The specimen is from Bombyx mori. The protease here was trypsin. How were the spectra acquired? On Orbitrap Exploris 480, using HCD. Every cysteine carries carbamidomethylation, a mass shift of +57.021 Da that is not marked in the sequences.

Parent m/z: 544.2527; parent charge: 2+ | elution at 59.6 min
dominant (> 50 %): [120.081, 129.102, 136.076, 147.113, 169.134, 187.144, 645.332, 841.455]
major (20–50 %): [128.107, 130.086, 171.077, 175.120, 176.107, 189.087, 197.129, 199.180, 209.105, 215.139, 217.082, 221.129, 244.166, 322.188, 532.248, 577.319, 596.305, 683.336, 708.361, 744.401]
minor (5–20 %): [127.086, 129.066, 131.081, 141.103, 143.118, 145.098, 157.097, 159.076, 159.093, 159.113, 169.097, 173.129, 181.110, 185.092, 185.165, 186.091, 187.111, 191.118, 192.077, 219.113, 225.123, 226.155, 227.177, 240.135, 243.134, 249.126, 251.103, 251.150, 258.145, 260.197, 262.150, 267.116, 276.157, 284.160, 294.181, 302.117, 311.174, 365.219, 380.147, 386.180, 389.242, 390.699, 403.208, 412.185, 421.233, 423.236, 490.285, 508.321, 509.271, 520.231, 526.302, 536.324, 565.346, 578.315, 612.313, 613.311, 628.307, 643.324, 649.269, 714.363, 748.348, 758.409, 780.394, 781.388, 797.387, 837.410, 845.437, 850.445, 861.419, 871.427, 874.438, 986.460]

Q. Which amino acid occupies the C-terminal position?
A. Lysine, i.e. K.

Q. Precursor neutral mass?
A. It comes to 1086.491 Da, via (m/z − 1.00728) × 2.

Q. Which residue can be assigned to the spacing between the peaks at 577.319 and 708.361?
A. The residue matching the gap of 131.042 is methionine (M), residue mass 131.040.

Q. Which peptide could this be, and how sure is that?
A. TDYMSTLEK [99%]

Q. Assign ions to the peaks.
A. y_1 (147.11), y_2 (276.16), y_3 (389.24), y_4 (490.29), y_5 (577.32), y_6 (708.36), y_7 (871.43), y_8 (986.46), b_2 (217.08), b_3 (380.15), y_1-H2O (129.10), y_1-NH3 (130.09), y_2-H2O (258.15), a_2 (189.09), imm. Y (136.08)
Looks chimeric with: TLAHLQEGPSSGSAFK (3+), giving b_2 (215.14), y_2 (294.18), y_3 (365.22), b_4 (423.24), y_5 (509.27), b_5 (536.32), y_6 (596.31), y_7 (683.34), y_8 (780.39), y_9 (837.41), b_8 (850.45)